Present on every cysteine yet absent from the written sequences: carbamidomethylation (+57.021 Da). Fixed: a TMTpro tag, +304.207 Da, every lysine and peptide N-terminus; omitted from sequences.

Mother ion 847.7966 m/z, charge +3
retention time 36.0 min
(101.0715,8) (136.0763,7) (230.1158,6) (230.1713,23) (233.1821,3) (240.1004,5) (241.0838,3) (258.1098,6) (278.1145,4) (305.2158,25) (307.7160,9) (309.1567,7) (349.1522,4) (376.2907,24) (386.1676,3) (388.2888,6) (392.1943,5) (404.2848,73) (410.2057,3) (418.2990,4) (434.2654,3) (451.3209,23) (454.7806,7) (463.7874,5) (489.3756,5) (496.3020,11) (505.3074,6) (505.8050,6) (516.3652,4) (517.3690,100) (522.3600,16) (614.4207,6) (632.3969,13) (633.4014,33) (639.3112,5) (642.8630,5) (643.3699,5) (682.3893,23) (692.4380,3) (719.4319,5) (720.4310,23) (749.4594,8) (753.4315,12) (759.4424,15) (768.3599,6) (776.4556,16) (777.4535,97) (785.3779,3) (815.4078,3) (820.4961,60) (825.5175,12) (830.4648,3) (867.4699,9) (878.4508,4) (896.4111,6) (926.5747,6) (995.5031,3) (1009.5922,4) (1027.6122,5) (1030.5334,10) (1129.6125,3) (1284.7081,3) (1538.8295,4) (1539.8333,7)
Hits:
  VLPPNTTQEQVYNACAK (99%)
Modified residues: only the fixed ones
Molecular formula: C99[13C]14H183N25[15N]4O34S
Calculated mass: 2540.3554 Da
Mass error: +4.9 ppm
Matched intensity: 49%
Bonds covered: 13 of 16
Precursor neutral mass: 2540.368 Da
Residues whose order the peaks leave open: P4-N5, Q8-E9
Identified fragments: 517.3690 = b2 | 404.2848 = b1 | 305.2158 = tag ion | 376.2907 = a1 | 451.3209 = y1 | 682.3893 = y3 | 522.3600 = y2 | 825.5175 = b5 | 753.4315 = y4 | 1030.5334 = y6 | 867.4699 = y5 | 101.0715 = immonium Q | 136.0763 = immonium Y | 309.1567 = internal PPN | 614.4207 = b3 | 258.1098 = internal QE | 230.1158 = internal TQ | 1027.6122 = b7 | 639.3112 = internal PPNTTQ | 489.3756 = a2 | 240.1004 = internal QE-H2O | 349.1522 = internal YNA | 278.1145 = internal YN | 1284.7081 = b9 | 386.1676 = internal QEQ | 410.2057 = internal PPNT | 1129.6125 = y7

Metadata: Sample origin: Mus musculus. The sample: material: medial prefrontal cortex. Digestion of the proteins employed trypsin. The peptides were measured on Orbitrap Fusion Lumos.